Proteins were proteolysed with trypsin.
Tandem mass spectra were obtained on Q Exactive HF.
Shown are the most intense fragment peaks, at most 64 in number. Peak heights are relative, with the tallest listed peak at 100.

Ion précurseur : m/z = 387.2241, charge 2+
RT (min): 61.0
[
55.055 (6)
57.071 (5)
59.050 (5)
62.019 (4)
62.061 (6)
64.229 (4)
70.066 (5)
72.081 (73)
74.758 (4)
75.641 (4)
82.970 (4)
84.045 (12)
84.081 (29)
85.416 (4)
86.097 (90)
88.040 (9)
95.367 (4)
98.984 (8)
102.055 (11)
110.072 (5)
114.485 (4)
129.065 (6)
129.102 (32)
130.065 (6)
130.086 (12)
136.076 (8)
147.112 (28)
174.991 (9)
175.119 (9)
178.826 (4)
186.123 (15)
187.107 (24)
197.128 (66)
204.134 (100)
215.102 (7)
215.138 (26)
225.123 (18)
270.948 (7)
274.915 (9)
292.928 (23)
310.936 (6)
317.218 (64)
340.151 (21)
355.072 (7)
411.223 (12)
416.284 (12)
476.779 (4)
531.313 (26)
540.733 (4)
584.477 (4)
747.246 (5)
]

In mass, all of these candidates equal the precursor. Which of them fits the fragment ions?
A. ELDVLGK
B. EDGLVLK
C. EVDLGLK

A, peptide ELDVLGK. Matches (b and y ions) = 5 for A, 1 for B and 2 for C.

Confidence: almost certain
Peak annotations: 204.134 (y2) | 86.097 (immonium L/I) | 72.081 (immonium V) | 317.218 (y3) | 129.102 (y1-H2O) | 84.081 (immonium K-NH3) | 147.112 (y1) | 531.313 (y5) | 215.138 (a2) | 187.107 (y2-NH3) | 340.151 (b3-H2O) | 225.123 (b2-H2O) | 186.123 (y2-H2O) | 416.284 (y4) | 130.086 (y1-NH3) | 84.045 (immonium E-H2O) | 102.055 (a1) | 88.040 (immonium D) | 215.102 (internal DV)